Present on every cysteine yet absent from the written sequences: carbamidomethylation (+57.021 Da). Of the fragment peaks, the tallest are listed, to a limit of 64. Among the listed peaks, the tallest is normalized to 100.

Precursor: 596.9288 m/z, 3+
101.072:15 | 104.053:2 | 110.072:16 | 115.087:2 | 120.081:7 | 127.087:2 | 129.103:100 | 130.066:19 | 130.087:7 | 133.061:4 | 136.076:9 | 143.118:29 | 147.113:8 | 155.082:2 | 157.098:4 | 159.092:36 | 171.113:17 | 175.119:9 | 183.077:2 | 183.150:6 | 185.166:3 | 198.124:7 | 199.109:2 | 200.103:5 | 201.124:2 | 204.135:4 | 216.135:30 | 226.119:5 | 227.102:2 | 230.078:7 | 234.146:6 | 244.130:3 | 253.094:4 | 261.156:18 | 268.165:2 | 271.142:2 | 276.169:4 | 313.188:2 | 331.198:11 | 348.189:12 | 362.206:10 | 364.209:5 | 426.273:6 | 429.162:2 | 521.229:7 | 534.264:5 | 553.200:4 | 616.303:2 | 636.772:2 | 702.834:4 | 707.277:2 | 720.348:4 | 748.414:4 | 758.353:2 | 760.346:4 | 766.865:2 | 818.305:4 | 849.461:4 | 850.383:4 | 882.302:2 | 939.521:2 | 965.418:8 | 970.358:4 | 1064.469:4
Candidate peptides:
1. VAQAM(+15.99)HDQGDWWSKN: 99%
Error: -2.2 ppm
Bond coverage: 7 of 14
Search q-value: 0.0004
Protein match: NADP-specific glutamate dehydrogenase (gdh, P00369)
Order taken from the database: V1-A2, Q3-M5, H6-D10
Assignments: 101.072 -> Imm-Q | 104.053 -> Imm-M | 110.072 -> Imm-H | 133.061 -> y1 | 143.118 -> a2 | 159.092 -> Imm-W | 171.113 -> b2 | 244.130 -> y2-NH3 | 261.156 -> y2 | 271.142 -> internal AQA | 348.189 -> y3 | 534.264 -> y4 | 636.772 -> y10 2+ | 720.348 -> y5

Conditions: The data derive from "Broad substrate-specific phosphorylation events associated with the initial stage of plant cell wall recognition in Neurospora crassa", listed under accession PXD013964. Sample organism: Neurospora crassa. The digesting enzyme was trypsin. Acquisition instrument: Q Exactive.